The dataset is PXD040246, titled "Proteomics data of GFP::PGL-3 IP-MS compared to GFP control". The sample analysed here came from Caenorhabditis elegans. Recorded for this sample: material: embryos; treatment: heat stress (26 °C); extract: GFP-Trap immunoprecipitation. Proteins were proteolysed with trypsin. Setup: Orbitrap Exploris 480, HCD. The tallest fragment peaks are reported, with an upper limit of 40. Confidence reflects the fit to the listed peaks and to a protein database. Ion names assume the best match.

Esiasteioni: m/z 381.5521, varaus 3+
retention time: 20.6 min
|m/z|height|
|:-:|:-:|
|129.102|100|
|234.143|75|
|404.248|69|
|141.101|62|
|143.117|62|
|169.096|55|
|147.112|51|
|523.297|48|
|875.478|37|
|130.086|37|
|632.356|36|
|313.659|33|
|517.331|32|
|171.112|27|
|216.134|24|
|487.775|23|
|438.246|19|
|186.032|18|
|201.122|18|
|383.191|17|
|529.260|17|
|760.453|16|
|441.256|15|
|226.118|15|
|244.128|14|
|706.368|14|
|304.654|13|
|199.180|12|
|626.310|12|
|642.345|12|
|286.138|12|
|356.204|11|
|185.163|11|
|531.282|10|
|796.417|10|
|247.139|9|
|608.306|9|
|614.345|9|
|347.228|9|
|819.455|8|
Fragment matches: 147.112 (y1 +K), 234.143 (y2 +S), 347.228 (y3 +I), 404.248 (y4 +G), 517.331 (y5 +L), 632.356 (y6 +D), 760.453 (y7 +K), 875.478 (y8 +D), 438.246 (y8++), 487.775 (y9++ +V), 523.297 (y10++ +A), 169.096 (b2 +PA), 383.191 (b4 +VD), 626.310 (b6 +KD), 313.659 (b6++), 796.417 (b8 +LG), 129.102 (y1-H2O), 130.086 (y1-NH3), 216.134 (y2-H2O), 614.345 (y6-H2O), 247.139 (b5-H2O++), 608.306 (b6-H2O), 304.654 (b6-H2O++), 141.101 (a2), 143.117 (internal-AV-CO), 171.112 (internal-AV), 201.122 (internal-IS), 244.128 (internal-DK), 286.138 (internal-AVD)
Peptide call: PAVDKDLGISK
ID confidence: very strong, 99%
Mods: none
Elemental formula: C50H87N13O17
Theoretical neutral mass: 1141.6343 Da
Error: +0.2 ppm
Matched intensity: 87%
Bonds covered: 10 of 10
Protein's organism: Caenorhabditis elegans